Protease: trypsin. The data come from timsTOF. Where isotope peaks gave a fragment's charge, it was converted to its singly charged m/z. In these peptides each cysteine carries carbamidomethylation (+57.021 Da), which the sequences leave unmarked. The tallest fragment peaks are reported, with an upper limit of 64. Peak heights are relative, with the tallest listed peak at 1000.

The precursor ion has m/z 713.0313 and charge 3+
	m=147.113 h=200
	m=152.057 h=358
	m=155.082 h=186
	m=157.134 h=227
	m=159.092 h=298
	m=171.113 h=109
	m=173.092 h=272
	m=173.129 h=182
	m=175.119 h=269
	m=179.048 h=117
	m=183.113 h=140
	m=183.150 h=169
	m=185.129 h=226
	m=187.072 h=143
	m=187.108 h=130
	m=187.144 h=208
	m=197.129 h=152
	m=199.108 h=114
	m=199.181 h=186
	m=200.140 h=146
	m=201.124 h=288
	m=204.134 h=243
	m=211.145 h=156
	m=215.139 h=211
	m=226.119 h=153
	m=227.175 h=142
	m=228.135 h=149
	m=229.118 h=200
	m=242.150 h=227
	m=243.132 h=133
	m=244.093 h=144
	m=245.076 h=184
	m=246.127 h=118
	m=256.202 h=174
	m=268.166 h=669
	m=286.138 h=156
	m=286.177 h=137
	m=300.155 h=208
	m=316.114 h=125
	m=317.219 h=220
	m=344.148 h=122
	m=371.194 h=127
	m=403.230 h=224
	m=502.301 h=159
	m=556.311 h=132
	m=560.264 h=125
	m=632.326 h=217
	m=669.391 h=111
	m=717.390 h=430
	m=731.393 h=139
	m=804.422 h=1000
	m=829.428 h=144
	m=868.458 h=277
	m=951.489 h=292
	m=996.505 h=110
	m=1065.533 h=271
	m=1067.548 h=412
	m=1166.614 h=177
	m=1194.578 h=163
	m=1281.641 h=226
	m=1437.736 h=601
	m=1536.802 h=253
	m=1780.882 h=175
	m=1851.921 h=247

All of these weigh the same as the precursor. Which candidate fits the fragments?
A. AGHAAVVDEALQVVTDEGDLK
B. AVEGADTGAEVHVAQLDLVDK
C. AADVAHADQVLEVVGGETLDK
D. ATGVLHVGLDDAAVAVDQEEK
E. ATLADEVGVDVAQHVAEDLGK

E = ATLADEVGVDVAQHVAEDLGK.

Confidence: 99%
Interpreted peaks: y_1 (147.113), y_2 (204.134), y_3 (317.219), y_6 (632.326), y_7 (731.393), y_8 (868.458), y_9 (996.505), y_10 (1067.548), y_11 (1166.614), y_12 (1281.641), y_14 (1437.736), y_15 (1536.802), y_17 (1780.882), y_18 (1851.921), b_2 (173.092), b_3 (286.177), y_2-17 (187.108), b_2-18 (155.082), b_3-18 (268.166), internal EVG (286.138), internal LAD (300.155), internal ADE (316.114), internal DEV (344.148), internal VGVD (371.194)